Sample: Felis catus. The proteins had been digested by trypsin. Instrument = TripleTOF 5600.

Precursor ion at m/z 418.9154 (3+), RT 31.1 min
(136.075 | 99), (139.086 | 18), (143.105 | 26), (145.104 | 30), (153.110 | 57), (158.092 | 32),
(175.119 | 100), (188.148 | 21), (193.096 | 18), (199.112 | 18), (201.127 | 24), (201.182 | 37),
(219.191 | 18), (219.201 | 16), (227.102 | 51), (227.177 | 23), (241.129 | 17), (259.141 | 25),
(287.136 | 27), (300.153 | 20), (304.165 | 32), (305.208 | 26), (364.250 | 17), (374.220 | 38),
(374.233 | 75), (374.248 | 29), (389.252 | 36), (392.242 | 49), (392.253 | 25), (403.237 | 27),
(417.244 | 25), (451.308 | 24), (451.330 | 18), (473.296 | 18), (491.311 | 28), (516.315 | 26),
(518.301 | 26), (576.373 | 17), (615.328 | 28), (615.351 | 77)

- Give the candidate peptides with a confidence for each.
  [iTRAQ8plex]-ITGYIVER 98%

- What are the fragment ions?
  y1 at 175.119, imm Y at 136.075, y1-NH3 at 158.092, y2 at 304.165, y3 at 403.237, y2-NH3 at 287.136, y4 at 516.315, b3 at 576.373

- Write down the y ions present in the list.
  y1, y2, y3 and y4.

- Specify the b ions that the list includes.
  b3.

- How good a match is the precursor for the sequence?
  Calculation gives m/z 418.9168, hence an error of -3.4 ppm.

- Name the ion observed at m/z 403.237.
  The signal at m/z 403.237 corresponds to y3, namely the last 3 residues (VER), charge 1+.